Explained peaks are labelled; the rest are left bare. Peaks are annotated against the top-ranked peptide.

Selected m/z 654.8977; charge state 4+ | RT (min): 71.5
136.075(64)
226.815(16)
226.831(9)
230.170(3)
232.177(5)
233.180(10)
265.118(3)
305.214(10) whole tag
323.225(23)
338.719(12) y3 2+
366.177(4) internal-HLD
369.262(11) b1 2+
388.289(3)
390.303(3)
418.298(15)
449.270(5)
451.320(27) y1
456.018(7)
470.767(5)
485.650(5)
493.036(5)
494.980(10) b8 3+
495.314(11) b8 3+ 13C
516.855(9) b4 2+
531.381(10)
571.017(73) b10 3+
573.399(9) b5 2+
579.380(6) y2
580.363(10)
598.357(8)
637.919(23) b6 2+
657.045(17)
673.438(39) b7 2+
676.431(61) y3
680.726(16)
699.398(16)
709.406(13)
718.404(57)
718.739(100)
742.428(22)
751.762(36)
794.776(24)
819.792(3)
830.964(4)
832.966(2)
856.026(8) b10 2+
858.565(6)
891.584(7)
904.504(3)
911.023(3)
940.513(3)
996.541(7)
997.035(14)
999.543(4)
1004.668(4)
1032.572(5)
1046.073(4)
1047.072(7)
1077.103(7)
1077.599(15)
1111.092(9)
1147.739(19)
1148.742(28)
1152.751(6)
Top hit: (+304.21)-K(+304.21)PVVLQ(+0.98)AHLDMVPQK(+304.21) (prob. 0.99)
Share of listed intensity explained: 32%
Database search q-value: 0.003
Measured neutral mass: 2615.562 Da
Residues whose order the peaks leave open: P2-V4, L9-D10, M11-V12

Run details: The digest was prepared with trypsin. Spectrometer: Orbitrap Fusion Lumos.